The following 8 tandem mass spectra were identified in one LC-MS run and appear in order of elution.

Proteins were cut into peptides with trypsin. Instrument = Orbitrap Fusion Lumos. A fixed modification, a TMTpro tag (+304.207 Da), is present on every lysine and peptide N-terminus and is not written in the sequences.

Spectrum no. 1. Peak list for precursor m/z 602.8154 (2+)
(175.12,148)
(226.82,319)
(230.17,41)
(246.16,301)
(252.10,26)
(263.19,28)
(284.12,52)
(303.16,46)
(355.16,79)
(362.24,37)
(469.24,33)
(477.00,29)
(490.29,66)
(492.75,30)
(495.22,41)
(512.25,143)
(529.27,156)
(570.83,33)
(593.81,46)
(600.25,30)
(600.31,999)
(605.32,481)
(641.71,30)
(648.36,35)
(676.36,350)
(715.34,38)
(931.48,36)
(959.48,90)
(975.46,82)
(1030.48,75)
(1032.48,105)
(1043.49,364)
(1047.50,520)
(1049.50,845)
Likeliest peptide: GQDAPGEAR [confident, 99%]
Error: -0.5 ppm | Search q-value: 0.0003 | Measured neutral mass: 1203.616 Da
Annotation:
  175.12 y1
  246.16 y2
  284.12 int(DAP)
  355.16 int(APGE)
  362.24 b1
  490.29 b2
  512.25 y5-NH3
  529.27 y5
  593.81 precursor-H2O(2+)
  600.31 y6
  605.32 b3
  648.36 a4
  676.36 b4
  715.34 y7
  931.48 a7
  959.48 b7

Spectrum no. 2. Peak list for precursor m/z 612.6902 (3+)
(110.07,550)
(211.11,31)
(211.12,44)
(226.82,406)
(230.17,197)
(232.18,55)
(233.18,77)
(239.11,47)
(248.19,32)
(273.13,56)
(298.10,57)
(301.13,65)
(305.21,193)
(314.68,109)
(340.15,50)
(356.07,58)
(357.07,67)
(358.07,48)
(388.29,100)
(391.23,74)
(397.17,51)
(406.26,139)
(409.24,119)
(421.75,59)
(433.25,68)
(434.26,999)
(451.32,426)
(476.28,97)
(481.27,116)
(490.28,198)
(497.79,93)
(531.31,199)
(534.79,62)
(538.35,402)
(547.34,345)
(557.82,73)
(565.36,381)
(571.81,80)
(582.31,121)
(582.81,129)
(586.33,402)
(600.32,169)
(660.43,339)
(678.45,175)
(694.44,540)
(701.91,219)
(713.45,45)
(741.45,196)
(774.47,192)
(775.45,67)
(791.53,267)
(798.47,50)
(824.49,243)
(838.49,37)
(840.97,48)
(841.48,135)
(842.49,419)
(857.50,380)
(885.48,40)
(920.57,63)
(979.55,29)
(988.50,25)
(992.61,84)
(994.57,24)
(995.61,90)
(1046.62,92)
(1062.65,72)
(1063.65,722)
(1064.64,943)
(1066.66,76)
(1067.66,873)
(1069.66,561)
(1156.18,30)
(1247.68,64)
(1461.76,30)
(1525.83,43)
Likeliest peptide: EPPLTHYGVSK [confident, 99%]
Error: +2.7 ppm | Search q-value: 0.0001 | Measured neutral mass: 1835.049 Da
Annotation:
  110.07 imm H
  305.21 whole tag
  406.26 a1
  409.24 int(PPLT)
  434.26 b1
  451.32 y1
  481.27 b6-H2O(2+)
  490.28 b6(2+)
  497.79 y6(2+)
  531.31 b2
  538.35 y2
  571.81 b7(2+)
  600.32 b8(2+)
  694.44 y4
  701.91 y10(2+)
  713.45 a4
  741.45 b4
  824.49 b5-H2O
  842.49 b5
  857.50 y5
  979.55 b6

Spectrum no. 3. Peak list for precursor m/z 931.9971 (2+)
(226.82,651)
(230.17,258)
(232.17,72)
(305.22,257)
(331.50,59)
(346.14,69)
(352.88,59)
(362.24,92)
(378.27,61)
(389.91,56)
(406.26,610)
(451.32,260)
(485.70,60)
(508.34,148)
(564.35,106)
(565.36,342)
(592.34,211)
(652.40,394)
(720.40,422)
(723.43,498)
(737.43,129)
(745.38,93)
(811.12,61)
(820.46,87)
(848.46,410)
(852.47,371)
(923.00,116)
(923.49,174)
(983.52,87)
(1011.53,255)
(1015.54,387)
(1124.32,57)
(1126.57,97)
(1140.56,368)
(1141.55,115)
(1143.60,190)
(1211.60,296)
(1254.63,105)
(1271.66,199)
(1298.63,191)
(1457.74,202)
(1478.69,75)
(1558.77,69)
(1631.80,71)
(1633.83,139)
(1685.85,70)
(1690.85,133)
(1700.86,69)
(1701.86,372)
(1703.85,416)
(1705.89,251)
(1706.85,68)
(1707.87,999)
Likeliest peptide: TWQQYEASGGK [confident, 99%]
Error: -1.2 ppm | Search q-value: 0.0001 | Measured neutral mass: 1861.980 Da
Annotation:
  305.22 whole tag
  378.27 a1
  406.26 b1
  451.32 y1
  508.34 y2
  564.35 a2
  565.36 y3
  592.34 b2
  652.40 y4
  720.40 b3
  723.43 y5
  820.46 a4
  848.46 b4
  852.47 y6
  923.00 precursor-H2O(2+)
  923.49 precursor-NH3(2+)
  983.52 a5
  1011.53 b5
  1015.54 y7
  1126.57 y8-NH3
  1140.56 b6
  1143.60 y8
  1211.60 b7
  1254.63 y9-NH3
  1271.66 y9
  1298.63 b8
  1457.74 y10

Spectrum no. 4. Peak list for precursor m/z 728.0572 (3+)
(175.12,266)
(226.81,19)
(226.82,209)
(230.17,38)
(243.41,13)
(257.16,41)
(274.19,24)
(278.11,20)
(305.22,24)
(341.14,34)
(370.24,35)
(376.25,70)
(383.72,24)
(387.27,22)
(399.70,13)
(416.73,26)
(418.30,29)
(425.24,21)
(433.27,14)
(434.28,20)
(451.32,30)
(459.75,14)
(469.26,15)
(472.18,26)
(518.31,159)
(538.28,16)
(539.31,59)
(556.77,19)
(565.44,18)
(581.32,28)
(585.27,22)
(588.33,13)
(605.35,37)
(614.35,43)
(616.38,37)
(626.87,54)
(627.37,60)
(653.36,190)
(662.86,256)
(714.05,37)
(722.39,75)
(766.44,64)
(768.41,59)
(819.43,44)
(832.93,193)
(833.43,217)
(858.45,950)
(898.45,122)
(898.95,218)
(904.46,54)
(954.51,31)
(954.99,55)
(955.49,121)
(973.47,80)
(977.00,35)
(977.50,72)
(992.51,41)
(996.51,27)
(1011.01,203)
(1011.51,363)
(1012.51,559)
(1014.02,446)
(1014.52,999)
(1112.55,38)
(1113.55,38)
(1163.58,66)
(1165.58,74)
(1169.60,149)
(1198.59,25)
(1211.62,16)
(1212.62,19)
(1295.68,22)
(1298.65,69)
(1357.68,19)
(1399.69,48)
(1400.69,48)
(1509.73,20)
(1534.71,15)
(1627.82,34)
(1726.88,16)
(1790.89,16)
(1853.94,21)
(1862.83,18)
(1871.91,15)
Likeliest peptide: AYNLTSVRDPNEMLVR [confident, 99%]
Error: -1.8 ppm | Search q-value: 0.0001 | Measured neutral mass: 2181.150 Da
Annotation:
  175.12 y1
  257.16 y2-NH3
  274.19 y2
  305.22 whole tag
  341.14 int(PNE)
  370.24 y3-NH3
  376.25 b1
  387.27 y3
  472.18 int(PNEM)
  518.31 y4
  539.31 b2
  556.77 y9-NH3(2+)
  585.27 int(PNEML)
  605.35 b8(2+)
  653.36 b3
  662.86 b9(2+)
  722.39 precursor-NH3(3+)
  766.44 b4
  768.41 b11(2+)
  832.93 b12(2+)
  833.43 b12(2+) M+1
  858.45 y7
  898.45 b13(2+)
  898.95 b13(2+) M+1
  954.99 b14(2+)
  955.49 b14(2+) M+1
  973.47 y8
  1112.55 y9-NH3
  1113.55 y9-NH3 M+1
  1211.62 y10-NH3
  1212.62 y10-NH3 M+1
  1298.65 y11-NH3
  1399.69 y12-NH3
  1400.69 y12-NH3 M+1

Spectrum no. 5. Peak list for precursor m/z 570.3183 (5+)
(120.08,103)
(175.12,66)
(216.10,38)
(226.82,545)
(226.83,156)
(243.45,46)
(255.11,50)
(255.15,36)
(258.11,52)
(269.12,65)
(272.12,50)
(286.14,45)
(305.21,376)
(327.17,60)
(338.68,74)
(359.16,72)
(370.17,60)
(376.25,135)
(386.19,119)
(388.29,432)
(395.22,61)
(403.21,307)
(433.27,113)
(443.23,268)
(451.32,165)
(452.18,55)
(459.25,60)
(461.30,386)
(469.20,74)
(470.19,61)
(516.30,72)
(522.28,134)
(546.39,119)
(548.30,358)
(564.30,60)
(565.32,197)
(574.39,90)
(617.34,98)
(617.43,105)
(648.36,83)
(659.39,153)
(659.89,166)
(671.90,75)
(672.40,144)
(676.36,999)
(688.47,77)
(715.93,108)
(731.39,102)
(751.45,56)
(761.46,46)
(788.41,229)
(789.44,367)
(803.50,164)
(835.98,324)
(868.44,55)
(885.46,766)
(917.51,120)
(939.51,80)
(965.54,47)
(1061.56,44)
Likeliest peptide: AGDQIQSGVDAAIKPGNTLPMR [confident, 99%]
Error: -0.6 ppm | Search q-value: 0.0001 | Measured neutral mass: 2846.555 Da
Annotation:
  175.12 y1
  216.10 int(QS)
  258.11 int(DAA)
  269.12 int(PGN)
  272.12 int(GVD)
  286.14 int(VDA)
  305.21 whole tag
  359.16 int(SGVD)
  370.17 int(PGNT)
  376.25 b1
  386.19 y3-NH3
  403.21 y3
  433.27 b2
  443.23 y8(2+)
  516.30 y4
  546.39 int(IK)
  548.30 b3
  617.34 y5
  617.43 int(AIK)
  648.36 a4
  659.39 y9(2+)
  659.89 y9(2+) M+1
  676.36 b4
  688.47 int(AAIK)
  715.93 y10(2+)
  731.39 y6
  751.45 y11(2+)
  788.41 y7
  789.44 b5
  885.46 y8
  917.51 b6
  1061.56 b8

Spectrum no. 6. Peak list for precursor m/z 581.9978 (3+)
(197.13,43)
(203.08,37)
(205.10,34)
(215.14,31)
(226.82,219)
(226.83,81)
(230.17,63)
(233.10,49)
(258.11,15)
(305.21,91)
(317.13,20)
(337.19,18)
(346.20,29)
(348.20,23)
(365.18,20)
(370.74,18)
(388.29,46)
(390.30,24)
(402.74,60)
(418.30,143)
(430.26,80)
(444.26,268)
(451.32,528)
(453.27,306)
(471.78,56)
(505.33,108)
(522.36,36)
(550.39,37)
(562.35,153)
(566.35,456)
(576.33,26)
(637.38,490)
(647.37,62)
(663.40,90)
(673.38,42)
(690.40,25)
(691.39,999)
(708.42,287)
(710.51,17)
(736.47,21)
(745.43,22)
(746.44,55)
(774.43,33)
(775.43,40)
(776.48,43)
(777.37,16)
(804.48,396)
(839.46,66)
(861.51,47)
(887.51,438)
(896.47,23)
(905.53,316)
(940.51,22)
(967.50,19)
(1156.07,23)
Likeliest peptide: LSGELTMAADK [confident, 99%]
Error: -1.0 ppm | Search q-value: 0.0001 | Measured neutral mass: 1742.972 Da
Annotation:
  197.13 int(LT-H2O)
  203.08 int(MA)
  205.10 int(TM-CO)
  215.14 int(LT)
  233.10 int(TM)
  258.11 int(AAD)
  305.21 whole tag
  346.20 y4-NH3(2+)
  390.30 a1
  418.30 b1
  451.32 y1
  505.33 b2
  562.35 b3
  566.35 y2
  637.38 y3
  663.40 a4
  673.38 b4-H2O
  691.39 b4
  708.42 y4
  776.48 a5
  804.48 b5
  839.46 y5
  887.51 b6-H2O
  905.53 b6
  940.51 y6

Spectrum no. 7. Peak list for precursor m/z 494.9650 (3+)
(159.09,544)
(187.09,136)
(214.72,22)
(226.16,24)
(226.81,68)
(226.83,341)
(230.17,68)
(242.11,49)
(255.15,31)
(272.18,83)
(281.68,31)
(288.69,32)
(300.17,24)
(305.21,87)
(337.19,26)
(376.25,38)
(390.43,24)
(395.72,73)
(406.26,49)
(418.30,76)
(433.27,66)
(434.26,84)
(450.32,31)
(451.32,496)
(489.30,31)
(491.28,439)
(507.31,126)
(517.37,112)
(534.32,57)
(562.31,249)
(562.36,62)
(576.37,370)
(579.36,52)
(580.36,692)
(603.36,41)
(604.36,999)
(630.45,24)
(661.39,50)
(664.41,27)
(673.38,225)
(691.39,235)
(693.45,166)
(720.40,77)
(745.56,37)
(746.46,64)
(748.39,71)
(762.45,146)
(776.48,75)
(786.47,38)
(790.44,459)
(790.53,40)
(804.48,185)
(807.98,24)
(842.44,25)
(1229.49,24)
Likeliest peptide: EGIWIEK [probable, 95%]
Error: -0.5 ppm | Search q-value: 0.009 | Measured neutral mass: 1481.873 Da
Annotation:
  159.09 imm W
  226.16 y1(2+)
  272.18 int(IW-CO)
  281.68 y2-H2O(2+)
  300.17 int(IW)
  305.21 whole tag
  406.26 a1
  434.26 b1
  451.32 y1
  491.28 b2
  576.37 a3
  580.36 y2
  604.36 b3
  693.45 y3
  762.45 a4
  790.44 b4

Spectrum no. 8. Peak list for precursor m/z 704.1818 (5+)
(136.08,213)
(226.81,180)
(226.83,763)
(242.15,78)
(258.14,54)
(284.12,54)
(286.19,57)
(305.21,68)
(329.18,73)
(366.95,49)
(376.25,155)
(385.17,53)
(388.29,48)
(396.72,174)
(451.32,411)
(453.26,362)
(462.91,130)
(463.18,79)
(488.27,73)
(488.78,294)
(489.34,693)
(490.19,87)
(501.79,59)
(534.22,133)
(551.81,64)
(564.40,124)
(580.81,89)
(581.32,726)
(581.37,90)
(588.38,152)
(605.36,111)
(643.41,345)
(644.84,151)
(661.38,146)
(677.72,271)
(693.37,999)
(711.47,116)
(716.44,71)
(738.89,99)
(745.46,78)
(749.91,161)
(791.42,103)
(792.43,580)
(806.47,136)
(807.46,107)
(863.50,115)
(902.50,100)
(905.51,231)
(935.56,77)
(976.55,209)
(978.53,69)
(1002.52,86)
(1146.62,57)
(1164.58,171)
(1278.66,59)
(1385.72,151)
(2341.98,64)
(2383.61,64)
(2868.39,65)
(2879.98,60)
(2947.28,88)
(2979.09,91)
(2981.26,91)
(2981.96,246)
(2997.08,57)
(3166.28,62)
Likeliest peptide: ALPGYGDGEIQATISGLALPGETVADQHK [confident, 99%]
Error: -0.9 ppm | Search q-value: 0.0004 | Measured neutral mass: 3515.873 Da
Annotation:
  136.08 imm Y
  242.15 int(GLA)
  258.14 int(ISG)
  284.12 int(PGE)
  305.21 whole tag
  329.18 int(SGLA)
  376.25 b1
  385.17 int(PGET)
  451.32 y1
  489.34 b2
  490.19 int(PGYGD)
  551.81 y7(2+)
  588.38 y2
  643.41 b4
  644.84 y9(2+)
  693.37 y10(2+)
  716.44 y3
  749.91 y11(2+)
  806.47 b5
  863.50 b6
  902.50 y5
  978.53 b7
  1164.58 b9
  1385.72 y10